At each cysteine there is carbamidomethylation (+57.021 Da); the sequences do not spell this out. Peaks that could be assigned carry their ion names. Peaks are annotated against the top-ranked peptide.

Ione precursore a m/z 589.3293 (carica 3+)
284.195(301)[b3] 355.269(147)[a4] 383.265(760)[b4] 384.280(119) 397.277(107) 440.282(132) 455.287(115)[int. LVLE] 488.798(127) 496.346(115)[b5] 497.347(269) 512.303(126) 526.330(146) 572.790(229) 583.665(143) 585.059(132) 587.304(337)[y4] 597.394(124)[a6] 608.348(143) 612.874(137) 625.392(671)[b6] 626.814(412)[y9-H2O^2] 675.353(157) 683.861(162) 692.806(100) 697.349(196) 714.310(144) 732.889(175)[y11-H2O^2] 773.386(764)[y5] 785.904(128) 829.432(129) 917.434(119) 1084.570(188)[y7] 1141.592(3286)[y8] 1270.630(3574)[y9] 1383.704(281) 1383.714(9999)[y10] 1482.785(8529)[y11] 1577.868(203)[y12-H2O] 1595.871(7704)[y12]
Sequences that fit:
1) GLLVLEGPK(+86.04)WFQHR - 90%
Mods: hydroxyisobutyrylation on K9 | Monoisotopic mass: 1764.9675 Da | Explained intensity: 92% | Backbone bonds with an ion: 8 of 13 | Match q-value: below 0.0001 | Taxon: Mus musculus | Measured neutral mass: 1764.966 Da

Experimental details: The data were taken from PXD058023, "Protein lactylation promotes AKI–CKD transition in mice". Species sampled: Mus musculus. Sample conditions: material: kidney. The digestion used trypsin. Source instrument: timsTOF Pro. Note that fragments of known charge are reported as if singly charged.